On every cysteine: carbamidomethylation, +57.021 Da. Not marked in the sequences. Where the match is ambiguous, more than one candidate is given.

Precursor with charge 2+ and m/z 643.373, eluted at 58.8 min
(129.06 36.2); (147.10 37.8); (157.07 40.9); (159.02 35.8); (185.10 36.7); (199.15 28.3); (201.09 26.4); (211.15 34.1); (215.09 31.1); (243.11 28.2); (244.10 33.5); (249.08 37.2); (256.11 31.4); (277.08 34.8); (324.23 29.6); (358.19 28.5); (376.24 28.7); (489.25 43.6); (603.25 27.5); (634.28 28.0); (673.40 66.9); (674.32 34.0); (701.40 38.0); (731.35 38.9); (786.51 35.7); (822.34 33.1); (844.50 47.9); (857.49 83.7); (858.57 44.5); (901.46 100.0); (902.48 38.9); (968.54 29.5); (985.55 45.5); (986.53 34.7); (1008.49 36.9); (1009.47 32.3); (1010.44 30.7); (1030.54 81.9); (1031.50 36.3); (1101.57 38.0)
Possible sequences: {"AALEDIAILTGAK": 0.98}
Modified residues: none
Chemical formula: C57H100N14O19
Matched intensity: 41%
Bond coverage: 7 of 12
Measured neutral mass: 1284.731 Da
What each peak is: 901.46 is y9; 1030.54 is y10; 673.40 is y7; 489.25 is y5; 902.48 is y9 M+1; 147.10 is y1; 1031.50 is y10 M+1; 129.06 is y1-H2O; 786.51 is y8; 674.32 is y7 M+1; 256.11 is b3; 376.24 is y4; 358.19 is y4-H2O; 634.28 is prec-H2O^2; 201.09 is y2-NH3

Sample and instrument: Recorded for this sample: organism: marine plankton community; material: filtered near-surface seawater particles. The peptides result from digestion with trypsin. The peptides were measured on Orbitrap Fusion. Expect fragment mass errors of up to 0.5 m/z.